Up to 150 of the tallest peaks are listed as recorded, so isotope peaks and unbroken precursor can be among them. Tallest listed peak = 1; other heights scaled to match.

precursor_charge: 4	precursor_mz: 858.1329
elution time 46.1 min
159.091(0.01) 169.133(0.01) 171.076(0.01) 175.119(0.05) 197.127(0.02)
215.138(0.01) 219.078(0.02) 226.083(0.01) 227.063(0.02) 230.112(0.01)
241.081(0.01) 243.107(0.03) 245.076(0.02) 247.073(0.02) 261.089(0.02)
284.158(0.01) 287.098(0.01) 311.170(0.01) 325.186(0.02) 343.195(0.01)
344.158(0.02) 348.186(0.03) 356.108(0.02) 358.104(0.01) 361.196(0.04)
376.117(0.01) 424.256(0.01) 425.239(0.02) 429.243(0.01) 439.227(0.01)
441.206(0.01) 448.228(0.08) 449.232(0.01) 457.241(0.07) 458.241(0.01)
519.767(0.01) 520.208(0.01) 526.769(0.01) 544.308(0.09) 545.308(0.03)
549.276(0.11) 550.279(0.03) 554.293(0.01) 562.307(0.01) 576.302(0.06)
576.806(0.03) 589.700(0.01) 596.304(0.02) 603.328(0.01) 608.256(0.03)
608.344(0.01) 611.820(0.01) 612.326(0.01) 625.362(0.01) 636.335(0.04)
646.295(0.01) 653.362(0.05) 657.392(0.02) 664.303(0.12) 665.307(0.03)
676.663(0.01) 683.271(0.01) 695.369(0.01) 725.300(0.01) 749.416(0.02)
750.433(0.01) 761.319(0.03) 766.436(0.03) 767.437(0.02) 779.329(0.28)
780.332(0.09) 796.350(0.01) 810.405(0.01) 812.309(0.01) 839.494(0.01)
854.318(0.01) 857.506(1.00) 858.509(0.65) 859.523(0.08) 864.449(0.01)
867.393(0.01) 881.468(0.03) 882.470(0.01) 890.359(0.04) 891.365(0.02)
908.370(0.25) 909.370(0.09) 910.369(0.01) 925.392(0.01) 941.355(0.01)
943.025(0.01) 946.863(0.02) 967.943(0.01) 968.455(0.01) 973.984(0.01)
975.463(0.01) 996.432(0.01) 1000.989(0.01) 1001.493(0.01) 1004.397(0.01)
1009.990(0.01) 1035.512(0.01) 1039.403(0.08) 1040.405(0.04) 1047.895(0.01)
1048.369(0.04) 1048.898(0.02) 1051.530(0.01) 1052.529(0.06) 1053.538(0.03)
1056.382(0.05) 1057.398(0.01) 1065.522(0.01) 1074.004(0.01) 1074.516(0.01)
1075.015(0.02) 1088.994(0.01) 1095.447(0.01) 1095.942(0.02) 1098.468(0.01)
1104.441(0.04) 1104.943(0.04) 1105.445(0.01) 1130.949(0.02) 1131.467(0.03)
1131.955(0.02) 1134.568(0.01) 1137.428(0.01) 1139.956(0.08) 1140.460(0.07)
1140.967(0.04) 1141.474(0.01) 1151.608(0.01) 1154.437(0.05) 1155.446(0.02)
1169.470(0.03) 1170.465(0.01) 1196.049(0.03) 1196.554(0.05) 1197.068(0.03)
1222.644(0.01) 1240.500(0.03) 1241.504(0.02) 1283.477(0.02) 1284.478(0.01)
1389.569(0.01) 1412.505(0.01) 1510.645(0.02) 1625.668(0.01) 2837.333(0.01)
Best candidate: ITQNPVIN(deam)GNVALSDGHNTAEEDMEDDTSWR 98%
Mods: deamidation on N8 | Formula: C141H217N41O57S | Error: -1.1 ppm | Intensity explained: 51% | Cleavages seen: 25 of 30 | Stretches of unproven order: I1-T2, G9-N10, G16-T19
Fragment assignments:
159.091  imm(W)
175.119  y1
197.127  b2-H2O
215.138  b2
219.078  DM-CO internal
227.063  ED-H2O internal
230.112  TQ internal
243.107  QN internal
245.076  ED internal
247.073  DM internal
261.089  ME internal
287.098  N(deam)GN internal
311.170  NPV internal
325.186  b3-H2O
343.195  b3
344.158  TQN internal
358.104  EDM-H2O internal
361.196  y2
376.117  EDM internal
424.256  NPVI internal
425.239  PVIN(deam) internal
429.243  a4
439.227  b4-H2O
441.206  TQNP internal
448.228  y3
449.232  y3 iso1
457.241  b4
458.241  b4 iso1
520.208  y8++
549.276  y4
550.279  y4 iso1
554.293  b5
596.304  PVIN(deam)GN internal
625.362  a6
636.335  b6-NH3
646.295  y5-H2O
653.362  b6
664.303  y5
665.307  y5 iso1
749.416  b7-NH3
761.319  y6-H2O
766.436  b7
767.437  b7 iso1
779.329  y6
780.332  y6 iso1
864.449  b8-NH3
881.468  b8
882.470  b8 iso1
890.359  y7-H2O
891.365  y7-H2O iso1
908.370  y7
909.370  y7 iso1
910.369  y7 iso2
946.863  y16++
973.984  b19++
1000.989  b20-NH3++
1001.493  b20-NH3++ iso1
1004.397  y17++
1035.512  b10-NH3
1039.403  y8
1040.405  y8 iso1
1047.895  y18++
1052.529  b10
1053.538  b10 iso1
1074.004  b21++
1095.447  y19-H2O++
1095.942  y19-NH3++
1104.441  y19++
1104.943  y19++ iso1
1105.445  y19++ iso2
1130.949  y20-H2O++
1134.568  b11-NH3
1137.428  y9-NH3
1139.956  y20++
1140.460  y20++ iso1
1140.967  y20++ iso2
1141.474  y20++ iso3
1151.608  b11
1154.437  y9
1155.446  y9 iso1
1196.049  b23++
1196.554  b23++ iso1
1222.644  b12
1283.477  y10
1284.478  y10 iso1
1412.505  y11

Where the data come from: Material from Homo sapiens was analysed. Digestion enzyme: trypsin. Which fragmentation method? HCD.